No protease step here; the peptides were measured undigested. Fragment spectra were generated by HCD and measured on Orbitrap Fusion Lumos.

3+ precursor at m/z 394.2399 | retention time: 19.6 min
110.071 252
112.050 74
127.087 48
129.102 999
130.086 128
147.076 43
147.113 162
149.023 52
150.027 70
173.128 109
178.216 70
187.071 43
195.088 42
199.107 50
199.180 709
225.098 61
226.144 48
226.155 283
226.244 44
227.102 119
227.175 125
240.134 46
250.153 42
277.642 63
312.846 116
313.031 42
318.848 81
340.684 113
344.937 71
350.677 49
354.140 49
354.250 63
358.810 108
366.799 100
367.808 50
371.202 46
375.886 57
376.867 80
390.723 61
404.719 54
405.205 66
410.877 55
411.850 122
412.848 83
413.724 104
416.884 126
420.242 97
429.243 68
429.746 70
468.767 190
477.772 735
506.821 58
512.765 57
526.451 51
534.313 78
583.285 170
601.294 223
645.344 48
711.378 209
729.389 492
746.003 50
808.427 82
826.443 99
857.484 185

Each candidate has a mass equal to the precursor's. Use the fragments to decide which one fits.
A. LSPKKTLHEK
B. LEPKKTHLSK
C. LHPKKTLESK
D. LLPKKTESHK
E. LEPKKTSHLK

The answer is D. How many b and y ions does each candidate match? 2 for A, 2 for B, 2 for C, 9 for D and 2 for E.

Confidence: high
Fragment assignments: 110.07 = H immonium | 129.10 = y1-H2O | 130.09 = y1-NH3 | 147.11 = y1 | 199.18 = a2 | 225.10 = int(SH) | 226.16 = int(PK) | 227.18 = b2 | 318.85 = y8+++ | 354.14 = int(ESH) | 354.25 = int(PKK) | 371.20 = y3 | 420.24 = y7-H2O++ | 429.24 = y7++ | 429.75 = y7++ isotope | 468.77 = y8-H2O++ | 477.77 = y8++ | 534.31 = y9++ | 583.29 = y5-H2O | 601.29 = y5 | 711.38 = y6-H2O | 729.39 = y6 | 857.48 = y7